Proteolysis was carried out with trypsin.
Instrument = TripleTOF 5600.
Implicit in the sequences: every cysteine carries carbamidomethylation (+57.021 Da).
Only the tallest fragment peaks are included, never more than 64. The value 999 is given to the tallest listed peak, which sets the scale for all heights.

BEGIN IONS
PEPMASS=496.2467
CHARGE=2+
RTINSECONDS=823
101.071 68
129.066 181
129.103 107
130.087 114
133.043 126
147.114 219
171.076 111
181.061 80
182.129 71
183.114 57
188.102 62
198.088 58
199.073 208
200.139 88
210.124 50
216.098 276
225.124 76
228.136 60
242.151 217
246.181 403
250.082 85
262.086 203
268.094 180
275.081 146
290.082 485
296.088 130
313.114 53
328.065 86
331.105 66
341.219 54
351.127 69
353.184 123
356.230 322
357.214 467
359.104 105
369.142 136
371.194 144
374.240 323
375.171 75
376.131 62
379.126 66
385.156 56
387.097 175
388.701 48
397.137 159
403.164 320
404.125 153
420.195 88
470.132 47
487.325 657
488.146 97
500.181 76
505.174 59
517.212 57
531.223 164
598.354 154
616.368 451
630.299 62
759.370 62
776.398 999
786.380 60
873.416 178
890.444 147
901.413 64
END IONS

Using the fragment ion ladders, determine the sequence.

Precursor at m/z 496.2467 and 2+, hence neutral mass 990.479 Da.

We read the y series from the C-terminus, starting from water plus a proton (19.018):
y1 147.114: +128.096 = K
y2 246.181: +99.067 = V
y3 374.240: +128.059 = Q
y4 487.325: +113.085 = L/I
y5 616.368: +129.043 = E
y6 776.398: +160.030 = C(+57.02)
y7 890.444: +114.046 = N
Between the last y ion and the whole peptide (MH+): 101.04 = T

The b-ion series, read from the N-terminus, with a start of 1.007 (one proton):
b2 216.098: +215.091 = a mass that would fit N + T, or Q + S
b3 376.131: +160.033 = C(+57.02)
b4 505.174: +129.043 = E

Matched peptide: TNCEIQVK. Calculated mass: 990.480 Da. The ladders do not distinguish L from I.

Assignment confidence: 99%
What each peak is: y6 776.40, y4 487.33, internal CE 290.08, y3-NH3 357.21, y5 616.37, y2 246.18, y3 374.24, y3-H2O 356.23, internal CEI 403.16, b2 216.10, y1 147.11, internal IQ 242.15, b2-NH3 199.07, internal CE-CO 262.09, y7-NH3 873.42, internal CEIQ 531.22, y5-H2O 598.35, internal NCE 404.13, y7 890.44, internal NC 275.08, internal EIQ 371.19, C(cam) immonium 133.04, internal EIQ-H2O 353.18, y1-NH3 130.09, y1-H2O 129.10, b3-NH3 359.10, b4-NH3 488.15, internal QV-CO 200.14, Q immonium 101.07, b3 376.13, y6-NH3 759.37, a2 188.10, internal QV 228.14, b4 505.17, b2-H2O 198.09, internal NCEI 517.21, internal CEI-H2O 385.16, internal IQV 341.22, y6 2+ 388.70